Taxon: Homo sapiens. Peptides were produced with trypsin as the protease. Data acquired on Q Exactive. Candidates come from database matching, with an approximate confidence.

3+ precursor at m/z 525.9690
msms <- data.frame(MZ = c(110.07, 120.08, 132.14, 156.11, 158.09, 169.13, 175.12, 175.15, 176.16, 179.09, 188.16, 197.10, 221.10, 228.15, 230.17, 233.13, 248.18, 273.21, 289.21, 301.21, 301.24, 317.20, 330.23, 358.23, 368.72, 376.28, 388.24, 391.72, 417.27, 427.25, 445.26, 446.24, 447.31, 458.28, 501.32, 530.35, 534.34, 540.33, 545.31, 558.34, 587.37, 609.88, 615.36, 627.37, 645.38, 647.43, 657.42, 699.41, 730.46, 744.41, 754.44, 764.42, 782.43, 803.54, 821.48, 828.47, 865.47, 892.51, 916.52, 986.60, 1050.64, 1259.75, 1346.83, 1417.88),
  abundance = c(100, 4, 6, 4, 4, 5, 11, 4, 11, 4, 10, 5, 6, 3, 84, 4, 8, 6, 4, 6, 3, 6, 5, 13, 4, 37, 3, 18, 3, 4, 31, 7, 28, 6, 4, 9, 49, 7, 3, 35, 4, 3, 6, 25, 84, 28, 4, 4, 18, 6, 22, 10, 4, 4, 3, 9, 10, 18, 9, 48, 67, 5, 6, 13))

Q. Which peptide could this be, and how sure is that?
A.
#1 (tmt)-QSLSHM(ox)LSAK(tmt) 99%

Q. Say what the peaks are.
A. 376.28: y1; 447.31: y2; 534.34: y3; 647.43: y4; 358.23: b1; 445.26: b2; 558.34: b3; 645.38: b4; 782.43: b5; 391.72: b5(2+); 730.46: y5-CH4SO; 427.25: b2-H2O; 540.33: b3-H2O; 627.37: b4-H2O; 764.42: b5-H2O; 865.47: b6-CH4SO; 330.23: a1; 417.27: a2; 530.35: a3; 754.44: a5; 110.07: imm H; 230.17: whole tag

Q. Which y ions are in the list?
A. y1, y2, y3 and y4.

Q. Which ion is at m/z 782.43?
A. The signal at m/z 782.43 is annotated b5: the first 5 residues (QSLSH), charge 1+.

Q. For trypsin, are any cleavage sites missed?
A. Count: 0.

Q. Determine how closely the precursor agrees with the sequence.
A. Referenced to the computed m/z of 525.9691, the error is -0.3 ppm.